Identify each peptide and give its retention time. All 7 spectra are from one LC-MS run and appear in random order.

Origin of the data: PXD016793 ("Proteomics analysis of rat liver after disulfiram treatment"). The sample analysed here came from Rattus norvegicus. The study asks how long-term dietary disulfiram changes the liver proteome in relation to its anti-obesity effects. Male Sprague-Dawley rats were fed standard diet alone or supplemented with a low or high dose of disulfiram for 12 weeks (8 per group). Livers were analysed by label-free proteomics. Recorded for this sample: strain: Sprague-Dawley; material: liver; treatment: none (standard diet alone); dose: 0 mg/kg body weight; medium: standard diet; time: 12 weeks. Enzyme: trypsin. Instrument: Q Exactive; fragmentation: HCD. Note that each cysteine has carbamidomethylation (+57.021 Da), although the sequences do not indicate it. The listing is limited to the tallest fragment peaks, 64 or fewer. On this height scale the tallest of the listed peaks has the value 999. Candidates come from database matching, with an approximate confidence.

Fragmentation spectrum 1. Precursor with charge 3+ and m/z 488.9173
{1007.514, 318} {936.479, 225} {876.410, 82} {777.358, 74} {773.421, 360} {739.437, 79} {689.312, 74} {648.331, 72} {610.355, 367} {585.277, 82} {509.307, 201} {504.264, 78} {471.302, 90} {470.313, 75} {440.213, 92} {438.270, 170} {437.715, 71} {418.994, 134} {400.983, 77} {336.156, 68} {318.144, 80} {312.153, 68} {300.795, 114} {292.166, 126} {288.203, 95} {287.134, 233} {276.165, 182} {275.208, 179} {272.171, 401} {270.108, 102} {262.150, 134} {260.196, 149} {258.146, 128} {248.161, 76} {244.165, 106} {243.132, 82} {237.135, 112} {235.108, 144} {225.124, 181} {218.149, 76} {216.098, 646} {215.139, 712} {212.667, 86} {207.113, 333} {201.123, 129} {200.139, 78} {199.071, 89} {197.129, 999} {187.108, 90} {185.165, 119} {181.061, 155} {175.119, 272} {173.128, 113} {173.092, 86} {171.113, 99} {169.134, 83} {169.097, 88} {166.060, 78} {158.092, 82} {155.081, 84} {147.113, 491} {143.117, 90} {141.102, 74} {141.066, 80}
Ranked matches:
- EISQAYYTAYKK	confident, 99%
Assignments: a2 = 215.139; y1 = 147.113; y5 = 610.355; y6 = 773.421; y8 = 1007.514; int SQA = 287.134; y7 = 936.479; y4 = 509.307; b2-H2O = 225.124; y2 = 275.208; y3 = 438.270; b4-H2O = 440.213; b2 = 243.132; int YTA-H2O = 318.144; y8++ = 504.264; int YTA = 336.156; b3-H2O = 312.153
Retention time: 56.1 min

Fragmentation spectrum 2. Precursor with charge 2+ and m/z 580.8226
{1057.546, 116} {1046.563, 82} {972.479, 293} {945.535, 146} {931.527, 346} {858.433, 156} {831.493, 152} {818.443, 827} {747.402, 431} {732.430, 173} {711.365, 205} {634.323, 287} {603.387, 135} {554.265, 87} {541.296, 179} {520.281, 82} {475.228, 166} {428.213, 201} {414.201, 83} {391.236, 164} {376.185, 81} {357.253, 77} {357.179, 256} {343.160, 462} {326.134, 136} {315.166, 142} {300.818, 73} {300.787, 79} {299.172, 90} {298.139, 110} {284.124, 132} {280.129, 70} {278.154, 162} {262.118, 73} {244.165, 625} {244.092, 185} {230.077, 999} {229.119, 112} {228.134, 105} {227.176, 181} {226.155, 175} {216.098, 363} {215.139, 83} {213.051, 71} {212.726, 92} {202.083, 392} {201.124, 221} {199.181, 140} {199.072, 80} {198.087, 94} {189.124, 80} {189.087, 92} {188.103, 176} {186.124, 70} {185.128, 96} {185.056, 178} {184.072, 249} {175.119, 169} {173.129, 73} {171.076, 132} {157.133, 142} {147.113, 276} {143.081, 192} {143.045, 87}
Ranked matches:
- NTNVEVFLPK	fairly confident, 90%
Assignments: y2 = 244.165; b2 = 216.098; y1 = 147.113; a2 = 188.103; y2-H2O = 226.155; y6 = 732.430; y7 = 831.493; y8 = 945.535; y5 = 603.387; b2-H2O = 198.087; b2-NH3 = 199.072; y3 = 357.253
Retention time: 95.8 min

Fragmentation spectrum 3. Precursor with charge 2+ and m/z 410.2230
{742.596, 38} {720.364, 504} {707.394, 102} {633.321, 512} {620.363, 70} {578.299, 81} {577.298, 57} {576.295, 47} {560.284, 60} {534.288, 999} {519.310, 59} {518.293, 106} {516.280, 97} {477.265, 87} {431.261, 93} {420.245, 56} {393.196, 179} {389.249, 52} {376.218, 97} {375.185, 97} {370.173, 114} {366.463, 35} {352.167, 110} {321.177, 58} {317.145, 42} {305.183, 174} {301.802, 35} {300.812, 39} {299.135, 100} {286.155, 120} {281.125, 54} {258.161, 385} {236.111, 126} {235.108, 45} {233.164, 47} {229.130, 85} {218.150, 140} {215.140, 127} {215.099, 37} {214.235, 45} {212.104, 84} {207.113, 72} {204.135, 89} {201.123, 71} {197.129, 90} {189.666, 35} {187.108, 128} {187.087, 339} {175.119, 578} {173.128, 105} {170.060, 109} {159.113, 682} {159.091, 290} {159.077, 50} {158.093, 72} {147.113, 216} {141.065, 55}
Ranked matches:
- VWGTASAK	confident, 99%
Assignments: y6 = 534.288; y7 = 720.364; a2 = 258.161; imm(W) = 159.091; y1 = 147.113; y3 = 305.183; y2 = 218.150; b2 = 286.155; y4 = 376.218; y6-H2O = 516.280; y5 = 477.265; y2-NH3 = 201.123; int GTAS = 317.145
Retention time: 36.2 min

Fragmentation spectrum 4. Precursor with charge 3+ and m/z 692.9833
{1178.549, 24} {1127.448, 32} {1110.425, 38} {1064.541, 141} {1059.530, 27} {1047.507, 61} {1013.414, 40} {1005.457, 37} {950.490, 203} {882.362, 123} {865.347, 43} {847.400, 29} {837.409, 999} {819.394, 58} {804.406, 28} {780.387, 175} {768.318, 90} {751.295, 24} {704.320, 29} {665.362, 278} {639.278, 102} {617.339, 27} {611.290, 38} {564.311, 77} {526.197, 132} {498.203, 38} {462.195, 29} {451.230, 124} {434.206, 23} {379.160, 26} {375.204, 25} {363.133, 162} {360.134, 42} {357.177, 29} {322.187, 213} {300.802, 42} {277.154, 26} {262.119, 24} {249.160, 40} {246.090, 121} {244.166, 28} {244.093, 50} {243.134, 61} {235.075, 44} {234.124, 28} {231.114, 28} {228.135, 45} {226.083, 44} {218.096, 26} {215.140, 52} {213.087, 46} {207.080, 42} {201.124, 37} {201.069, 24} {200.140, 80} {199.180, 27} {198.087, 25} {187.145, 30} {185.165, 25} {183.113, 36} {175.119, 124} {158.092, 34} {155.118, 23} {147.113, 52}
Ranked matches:
- M[+15.9949]SQYLENMNIGDTIEFR	confident, 99%
Assignments: y7 = 837.409; y5 = 665.362; y2 = 322.187; y8 = 950.490; y6 = 780.387; b3 = 363.133; y9 = 1064.541; b4 = 526.197; y3 = 451.230; y1 = 175.119; b7 = 882.362; int NM = 246.090; b5 = 639.278; b6 = 768.318; int NI-CO = 200.140; y4 = 564.311; y9-NH3 = 1047.507; int LE = 243.134; y7-H2O = 819.394; int TI = 215.140; int EN = 244.093; int NI = 228.135; int EN-H2O = 226.083; b2 = 235.075; b7-NH3 = 865.347; a2 = 207.080; int NMN = 360.134; int YL-CO = 249.160; b8 = 1013.414; a4 = 498.203; b9-NH3 = 1110.425; y1-NH3 = 158.092; b9 = 1127.448; int TI-CO = 187.145; b4-CH4SO = 462.195; b6-CH4SO = 704.320; int LEN = 357.177; int SQY = 379.160; int YL = 277.154; int NM-CO = 218.096; y10-NH3 = 1178.549; b6-NH3 = 751.295; y3-NH3 = 434.206
Retention time: 121.1 min

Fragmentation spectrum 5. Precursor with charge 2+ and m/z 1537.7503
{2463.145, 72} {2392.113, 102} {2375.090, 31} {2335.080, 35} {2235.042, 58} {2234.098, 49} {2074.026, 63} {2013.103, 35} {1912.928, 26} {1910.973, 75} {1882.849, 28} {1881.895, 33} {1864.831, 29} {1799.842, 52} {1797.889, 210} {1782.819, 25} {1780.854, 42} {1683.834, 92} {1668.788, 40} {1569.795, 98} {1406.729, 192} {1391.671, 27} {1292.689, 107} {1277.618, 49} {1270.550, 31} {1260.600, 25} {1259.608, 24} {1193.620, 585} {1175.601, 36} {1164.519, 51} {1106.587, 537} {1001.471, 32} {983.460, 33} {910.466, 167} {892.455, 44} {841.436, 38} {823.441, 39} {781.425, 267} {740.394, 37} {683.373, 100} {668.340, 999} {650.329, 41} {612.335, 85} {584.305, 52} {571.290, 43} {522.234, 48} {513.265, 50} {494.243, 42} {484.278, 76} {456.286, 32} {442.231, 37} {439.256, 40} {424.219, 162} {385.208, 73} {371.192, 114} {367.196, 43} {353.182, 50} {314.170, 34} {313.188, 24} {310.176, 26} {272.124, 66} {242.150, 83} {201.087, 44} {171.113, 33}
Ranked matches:
- VAAELQAGTCYINNYNVSPVELPFGGYK	confident, 99%
Assignments: y6 = 668.340; y11 = 1193.620; y10 = 1106.587; y7 = 781.425; y16 = 1797.889; y13 = 1406.729; y8 = 910.466; y4 = 424.219; b4 = 371.192; y12 = 1292.689; y21 = 2392.113; b7 = 683.373; y14 = 1569.795; y15 = 1683.834; b6 = 612.335; b3 = 242.150; b5 = 484.278; y17 = 1910.973; int AAEL = 385.208; y22 = 2463.145; int AAE = 272.124; y18 = 2074.026; b4-H2O = 353.182; b12 = 1277.618; int PFGGY = 522.234; int AE = 201.087; y8-H2O = 892.455; y5 = 571.290; y3 = 367.196; y16-NH3 = 1780.854; int PVEL = 439.256; b9 = 841.436; b8 = 740.394; int AELQ = 442.231; y11-H2O = 1175.601; int AEL = 314.170; b2 = 171.113; b10-H2O = 983.460; b17 = 1881.895; b10 = 1001.471; y21-NH3 = 2375.090; b13 = 1391.671; y2 = 310.176; b12-NH3 = 1260.600; b16 = 1782.819; b12-H2O = 1259.608; int LQA = 313.188
Retention time: 134.8 min

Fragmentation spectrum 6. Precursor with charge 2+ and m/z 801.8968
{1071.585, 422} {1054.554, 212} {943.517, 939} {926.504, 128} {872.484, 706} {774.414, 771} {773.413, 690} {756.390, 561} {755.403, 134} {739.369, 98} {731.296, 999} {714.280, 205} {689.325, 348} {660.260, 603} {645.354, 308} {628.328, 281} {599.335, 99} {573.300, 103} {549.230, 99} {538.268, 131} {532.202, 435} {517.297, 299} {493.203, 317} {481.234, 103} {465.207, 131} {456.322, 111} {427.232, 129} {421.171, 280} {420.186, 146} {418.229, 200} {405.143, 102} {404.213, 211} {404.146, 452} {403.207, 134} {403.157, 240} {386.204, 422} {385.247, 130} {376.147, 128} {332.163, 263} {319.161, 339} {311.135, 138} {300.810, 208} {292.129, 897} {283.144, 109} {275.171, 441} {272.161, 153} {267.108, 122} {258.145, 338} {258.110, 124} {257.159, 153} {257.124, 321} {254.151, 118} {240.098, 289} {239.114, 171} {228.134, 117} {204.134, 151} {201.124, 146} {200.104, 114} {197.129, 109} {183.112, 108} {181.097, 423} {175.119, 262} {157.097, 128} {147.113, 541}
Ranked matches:
- [-17.0265]-QEYQQAVQQLEQK	fairly confident, 90%
Assignments: b6 = 731.296; y8 = 943.517; int YQ = 292.129; y7 = 872.484; y6 = 773.413; b5 = 660.260; y6-NH3 = 756.390; y1 = 147.113; b3 = 404.146; y2 = 275.171; b4 = 532.202; y3-H2O = 386.204; y9 = 1071.585; y2-NH3 = 258.145; int QQ = 257.124; y5 = 645.354; y4 = 517.297; int EQ-H2O = 240.098; y5-NH3 = 628.328; int EYQ = 421.171; y9-NH3 = 1054.554; y3 = 404.213; y2-H2O = 257.159; int YQQ = 420.186; y6-H2O = 755.403; int QQAV = 427.232; a3 = 376.147; int EQ = 258.110; int VQ = 228.134; int QA = 200.104; int EYQQ = 549.230
Retention time: 97.3 min

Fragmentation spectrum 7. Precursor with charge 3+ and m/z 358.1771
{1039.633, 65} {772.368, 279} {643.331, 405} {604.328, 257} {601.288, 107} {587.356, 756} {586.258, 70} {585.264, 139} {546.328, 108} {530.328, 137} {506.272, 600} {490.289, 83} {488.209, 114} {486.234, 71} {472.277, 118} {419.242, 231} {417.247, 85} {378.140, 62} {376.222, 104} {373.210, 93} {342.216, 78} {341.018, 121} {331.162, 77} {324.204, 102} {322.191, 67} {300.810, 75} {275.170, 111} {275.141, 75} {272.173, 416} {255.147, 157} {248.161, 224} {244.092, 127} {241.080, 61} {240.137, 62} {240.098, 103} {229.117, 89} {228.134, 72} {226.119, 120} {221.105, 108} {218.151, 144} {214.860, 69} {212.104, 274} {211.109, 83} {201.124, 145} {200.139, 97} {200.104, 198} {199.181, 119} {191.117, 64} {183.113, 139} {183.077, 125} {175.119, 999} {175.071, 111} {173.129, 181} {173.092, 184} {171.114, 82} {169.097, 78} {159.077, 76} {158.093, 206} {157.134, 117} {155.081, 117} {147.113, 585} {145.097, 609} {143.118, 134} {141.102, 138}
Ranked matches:
- TAQEHSFPR	confident, 99%
Assignments: y1 = 175.119; a2 = 145.097; y4 = 506.272; y2 = 272.173; y5 = 643.331; y6 = 772.368; y3 = 419.242; y1-NH3 = 158.093; b2 = 173.092; y2-NH3 = 255.147; b2-H2O = 155.081; y8++ = 486.234
Retention time: 30.3 min